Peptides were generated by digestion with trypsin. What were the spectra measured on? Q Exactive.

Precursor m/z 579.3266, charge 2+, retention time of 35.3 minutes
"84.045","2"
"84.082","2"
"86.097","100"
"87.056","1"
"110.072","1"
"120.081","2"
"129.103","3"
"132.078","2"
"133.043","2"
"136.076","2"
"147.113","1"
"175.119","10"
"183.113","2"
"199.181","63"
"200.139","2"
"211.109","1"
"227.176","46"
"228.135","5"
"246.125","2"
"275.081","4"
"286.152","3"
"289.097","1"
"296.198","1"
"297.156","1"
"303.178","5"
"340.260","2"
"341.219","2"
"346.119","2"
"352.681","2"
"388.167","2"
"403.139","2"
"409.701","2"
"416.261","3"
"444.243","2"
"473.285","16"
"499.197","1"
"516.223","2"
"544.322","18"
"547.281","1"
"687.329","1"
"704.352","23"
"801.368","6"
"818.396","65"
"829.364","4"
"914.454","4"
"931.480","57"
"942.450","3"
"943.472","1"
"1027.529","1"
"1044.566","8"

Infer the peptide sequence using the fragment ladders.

The precursor's neutral mass is 1156.639 Da, given m/z 579.3266 and charge 2+.

y series (read from the C-terminus; start 19.018, water plus a proton):
y1 175.119: +156.101 = R
y2 303.178: +128.059 = Q
y3 416.261: +113.083 = L/I
y4 473.285: +57.024 = G
y5 544.322: +71.037 = A
y6 704.352: +160.030 = C(+57.02)
y7 818.396: +114.044 = N
y8 931.480: +113.084 = L/I
y9 1044.566: +113.086 = L/I
From the last y ion to the whole peptide (MH+): 113.08 = L/I

Reading from the N-terminal end, the b series starts at a proton (1.007):
b2 227.176: +226.169 = maybe L/I + L/I
b3 340.260: +113.084 = L/I

The peptide in the match is ILINC(+57.02)AGIQR, at 1156.639 Da by calculation. Note that the steps do not separate L from I.

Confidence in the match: secure, 99%
Fragment assignments:
86.097 L/I immonium
818.396 y7
199.181 a2
931.480 y8
227.176 b2
704.352 y6
544.322 y5
473.285 y4
175.119 y1
1044.566 y9
801.368 y7-NH3
228.135 internal IN
303.178 y2
914.454 y8-NH3
275.081 internal NC(+57.02)
286.152 y2-NH3
416.261 y3
388.167 internal INC(+57.02)
200.139 internal IN-CO
352.681 y6++
403.139 internal NC(+57.02)AG
409.701 y7++
340.260 b3
341.219 internal LIN
133.043 C(cam) immonium
346.119 internal NC(+57.02)A
84.045 Q-NH3 immonium
687.329 y6-NH3
87.056 N immonium
1027.529 y9-NH3
289.097 internal C(+57.02)AG